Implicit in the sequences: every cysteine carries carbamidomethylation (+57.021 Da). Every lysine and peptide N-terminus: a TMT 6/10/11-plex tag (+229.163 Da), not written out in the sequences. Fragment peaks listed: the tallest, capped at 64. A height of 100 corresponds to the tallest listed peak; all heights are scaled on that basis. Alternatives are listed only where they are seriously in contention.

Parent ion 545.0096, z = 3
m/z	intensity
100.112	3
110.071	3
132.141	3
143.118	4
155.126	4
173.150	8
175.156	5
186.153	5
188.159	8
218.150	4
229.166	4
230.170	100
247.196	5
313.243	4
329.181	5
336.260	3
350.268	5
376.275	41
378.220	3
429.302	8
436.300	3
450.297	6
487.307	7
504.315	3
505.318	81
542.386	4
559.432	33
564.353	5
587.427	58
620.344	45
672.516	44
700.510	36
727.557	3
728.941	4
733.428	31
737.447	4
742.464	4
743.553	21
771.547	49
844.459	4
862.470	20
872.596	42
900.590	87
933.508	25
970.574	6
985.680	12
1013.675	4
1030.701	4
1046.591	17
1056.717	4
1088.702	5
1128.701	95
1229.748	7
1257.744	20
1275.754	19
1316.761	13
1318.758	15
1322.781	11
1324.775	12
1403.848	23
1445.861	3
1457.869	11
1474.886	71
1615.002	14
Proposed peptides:
#1 KIAELDEK [0.99]
Precursor mass error: +0.2 ppm
Intensity explained: 73%
Cleavages seen: 7 of 7
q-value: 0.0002
Order not shown by the fragments: none
Fragment matches: [(376.275, "y1 +K"), (505.318, "y2 +E"), (620.344, "y3 +D"), (733.428, "y4 +L"), (862.470, "y5 +E"), (933.508, "y6 +A"), (1046.591, "y7 +I"), (587.427, "b1 +K"), (700.510, "b2 +I"), (771.547, "b3 +A"), (900.590, "b4 +E"), (1013.675, "b5 +L"), (1128.701, "b6 +D"), (1257.744, "b7 +E"), (487.307, "y2-H2O"), (844.459, "y5-H2O"), (559.432, "a1"), (672.516, "a2"), (743.553, "a3"), (872.596, "a4"), (985.680, "a5"), (1229.748, "a7"), (230.170, "cleaved tag")]

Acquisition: The sample analysed here came from Staphylococcus aureus. Protein digestion was performed with trypsin. The experiment used Q Exactive as its mass spectrometer.